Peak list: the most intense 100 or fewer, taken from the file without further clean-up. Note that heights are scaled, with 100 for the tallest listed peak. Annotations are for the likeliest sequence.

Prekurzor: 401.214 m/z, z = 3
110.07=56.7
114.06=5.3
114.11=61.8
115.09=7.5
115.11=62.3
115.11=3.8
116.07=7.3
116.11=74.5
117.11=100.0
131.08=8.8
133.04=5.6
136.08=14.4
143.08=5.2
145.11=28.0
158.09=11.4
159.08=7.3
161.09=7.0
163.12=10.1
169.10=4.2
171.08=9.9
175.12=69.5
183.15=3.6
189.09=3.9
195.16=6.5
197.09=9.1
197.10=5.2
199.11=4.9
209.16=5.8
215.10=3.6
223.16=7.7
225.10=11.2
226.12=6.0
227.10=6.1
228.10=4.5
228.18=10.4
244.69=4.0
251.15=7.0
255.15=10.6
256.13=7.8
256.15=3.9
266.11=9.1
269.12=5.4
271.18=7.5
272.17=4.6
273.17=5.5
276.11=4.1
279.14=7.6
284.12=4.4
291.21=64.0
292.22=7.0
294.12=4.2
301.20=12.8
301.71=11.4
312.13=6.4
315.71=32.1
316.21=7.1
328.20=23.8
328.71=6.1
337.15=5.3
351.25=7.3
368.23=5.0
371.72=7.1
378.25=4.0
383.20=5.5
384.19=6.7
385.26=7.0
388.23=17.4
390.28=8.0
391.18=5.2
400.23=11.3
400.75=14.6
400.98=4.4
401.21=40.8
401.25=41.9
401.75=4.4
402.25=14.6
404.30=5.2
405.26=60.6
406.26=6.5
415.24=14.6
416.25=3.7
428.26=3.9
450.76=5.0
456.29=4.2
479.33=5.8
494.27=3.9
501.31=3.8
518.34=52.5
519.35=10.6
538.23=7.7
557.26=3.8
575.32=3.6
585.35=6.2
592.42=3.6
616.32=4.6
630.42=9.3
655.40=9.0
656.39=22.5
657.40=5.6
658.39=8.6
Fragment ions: 110.07 H immonium, 114.11 reporter ion, 115.11 reporter ion, 115.11 reporter ion, 116.11 reporter ion, 117.11 reporter ion, 145.11 tag ion, 197.09 b2-18, 215.10 b2, 284.12 b3-18, 291.21 y1, 292.22 y1 iso1, 294.12 internal-SSH-18, 312.13 internal-SSH, 328.20 y4^2, 328.71 y4^2 iso1, 371.72 y5^2, 388.23 y2-17, 401.21 precursor^3, 405.26 y2, 406.26 y2 iso1, 415.24 y6^2, 450.76 y7^2, 494.27 y8^2, 501.31 y3-17, 518.34 y3, 519.35 y3 iso1, 655.40 y4
Potential peptides:
- [Acetyl]-ATSASSHLNK[iTRAQ4plex], probability 99%
Theoretical neutral mass: 1200.6221 Da
Cleavages seen: 8 of 9
Species: Mus musculus
Residues whose order the peaks leave open: A1-T2

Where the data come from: organism=Mus musculus. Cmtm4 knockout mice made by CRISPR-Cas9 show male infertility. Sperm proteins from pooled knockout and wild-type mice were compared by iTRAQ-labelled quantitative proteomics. Experimental condition: material: sperm; itraq mix: Cmtm4 knockout and wild type. Cleaved with trypsin. Recorded on Q Exactive.